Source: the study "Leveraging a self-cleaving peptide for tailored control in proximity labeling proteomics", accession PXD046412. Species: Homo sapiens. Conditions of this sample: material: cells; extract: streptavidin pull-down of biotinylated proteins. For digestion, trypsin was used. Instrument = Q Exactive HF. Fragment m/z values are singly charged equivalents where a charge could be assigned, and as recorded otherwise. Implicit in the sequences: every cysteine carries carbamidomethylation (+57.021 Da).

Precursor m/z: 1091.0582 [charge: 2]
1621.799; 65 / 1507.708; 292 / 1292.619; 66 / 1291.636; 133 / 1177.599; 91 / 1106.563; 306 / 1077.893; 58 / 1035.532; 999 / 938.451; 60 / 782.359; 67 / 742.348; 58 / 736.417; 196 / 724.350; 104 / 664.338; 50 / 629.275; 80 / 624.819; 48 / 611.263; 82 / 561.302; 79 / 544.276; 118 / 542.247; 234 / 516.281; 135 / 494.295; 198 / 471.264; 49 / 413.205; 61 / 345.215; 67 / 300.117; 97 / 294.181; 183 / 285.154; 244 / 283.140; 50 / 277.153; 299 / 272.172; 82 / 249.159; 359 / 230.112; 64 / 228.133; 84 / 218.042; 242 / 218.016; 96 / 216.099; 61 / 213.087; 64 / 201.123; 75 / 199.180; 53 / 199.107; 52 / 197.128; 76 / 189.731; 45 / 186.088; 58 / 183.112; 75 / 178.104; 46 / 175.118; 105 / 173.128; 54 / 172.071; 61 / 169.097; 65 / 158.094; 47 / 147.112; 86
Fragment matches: {"y1": 147.11, "internal AP": 169.10, "internal GN": 172.07, "internal LS-CO": 173.13, "internal LS-H2O": 183.11, "internal NA": 186.09, "internal LS": 201.12, "internal NL": 228.13, "a2": 249.16, "b2": 277.15, "internal IGN": 285.15, "y2": 294.18, "internal PSD": 300.12, "y4": 494.30, "b5-NH3": 544.28, "b5": 561.30, "internal PSDLES": 629.28, "y6": 736.42, "y9": 1035.53, "y10": 1106.56, "y11": 1177.60, "y12": 1291.64, "y14": 1507.71}
Peptide call: LYIGNLSENAAPSDLESIFK [0.99]
Modified residues: none
Share of listed intensity explained: 65%
Cleavages seen: 11 of 19
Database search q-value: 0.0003
Source protein: Insulin-like growth factor 2 mRNA-binding protein 3 (IGF2BP3, O00425)
Protein positions: 4-23
Taxon: Homo sapiens
Measured neutral mass: 2180.102 Da
Residues the ladder does not order: L1-Y2, I3-N5, S7-E8, P12-D14, L15-E16, S17-I18